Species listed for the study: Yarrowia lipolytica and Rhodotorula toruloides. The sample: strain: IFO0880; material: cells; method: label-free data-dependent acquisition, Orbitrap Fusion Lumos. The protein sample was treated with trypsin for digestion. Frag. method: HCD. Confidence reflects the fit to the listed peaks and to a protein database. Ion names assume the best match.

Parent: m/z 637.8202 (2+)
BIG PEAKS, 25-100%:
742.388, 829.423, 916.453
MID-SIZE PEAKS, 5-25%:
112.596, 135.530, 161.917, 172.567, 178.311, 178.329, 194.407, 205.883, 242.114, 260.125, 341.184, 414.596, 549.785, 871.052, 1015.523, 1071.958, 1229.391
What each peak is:
y9	916.453
y7	742.388
y8	829.423
b3-H2O	242.114
b3	260.125
y10	1015.523
y11-H2O²⁺	549.785
b4-H2O	341.184
Leading candidate: SATVSSPNTPASR - fairly high, 90%
PTMs: none; Molecular formula: C51H87N17O21; Matched intensity: 70%; Bond coverage: 4 of 12; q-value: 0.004